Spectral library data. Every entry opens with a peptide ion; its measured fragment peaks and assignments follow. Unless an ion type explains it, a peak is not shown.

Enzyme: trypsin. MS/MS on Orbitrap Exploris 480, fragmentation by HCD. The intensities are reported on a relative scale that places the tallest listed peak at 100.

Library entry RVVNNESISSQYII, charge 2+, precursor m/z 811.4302
101.071	16	imm(Q)
136.076	100	imm(Y)
214.119	8	int VN
216.098	18	int SQ
244.093	17	int NE
245.186	29	y2
249.160	20	int YI-28
277.155	18	int YI
303.130	20	int SSQ
355.246	8	b3
358.135	14	int NNE
391.202	9	b7-18(2+)
444.210	11	int NESI
447.744	23	b8-18(2+)
456.748	15	b8(2+)
491.259	13	b9-18(2+)
500.265	34	b9(2+)
534.775	17	b10-18(2+)
535.267	8	b10-17(2+)
543.785	8	b10(2+)
598.805	20	b11-18(2+)
607.807	13	b11(2+)
680.337	8	b12-18(2+)
689.341	55	b12(2+)
712.372	19	b6
781.394	11	b7-18
799.405	27	b7
802.432	10	prec-18(2+)
802.918	8	prec-17(2+)
884.493	12	a8
912.490	75	b8
999.520	30	b9
1068.537	9	b10-18
1086.554	19	b10
1214.614	98	b11
1349.678	18	a12
1377.679	75	b12
Confidence: 99%